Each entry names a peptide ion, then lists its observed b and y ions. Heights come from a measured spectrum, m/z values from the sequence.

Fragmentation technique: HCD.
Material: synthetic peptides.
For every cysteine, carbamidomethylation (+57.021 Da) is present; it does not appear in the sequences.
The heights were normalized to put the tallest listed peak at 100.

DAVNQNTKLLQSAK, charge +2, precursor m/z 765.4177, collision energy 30
147.113 27 y1
187.071 100 b2
218.150 28 y2
286.140 65 b3
305.182 75 y3
433.241 58 y4
501.801 9 y9++
528.241 7 b5
546.325 71 y5
622.852 17 y11++
659.409 59 y6
672.386 17 y12++
707.904 5 y13++
871.427 5 b8
984.511 7 b9
1002.594 61 y9
1097.595 4 b10
1130.653 4 y10
1225.654 4 b11
1244.696 45 y11

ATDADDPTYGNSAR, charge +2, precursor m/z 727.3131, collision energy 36
173.092 6 b2
175.119 5 y1
246.156 2 y2
288.119 16 b3
333.188 3 y3
359.156 3 b4
433.212 4 y8++
447.231 2 y4
474.183 2 b5
504.252 16 y5
667.316 12 y6
768.363 9 y7
865.416 100 y8
980.443 11 y9
1095.470 9 y10
1166.507 4 y11
1281.534 4 y12

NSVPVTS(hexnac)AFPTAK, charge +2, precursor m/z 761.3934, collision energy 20
202.082 14 b2
301.151 67 b3
416.250 7 y4
497.272 1 b5
563.319 2 y5
611.322 46 y10++
634.356 1 y6
660.856 11 y11++
924.467 2 y7
1025.515 3 y8
1124.583 2 y9
1221.636 100 y10
1320.705 2 y11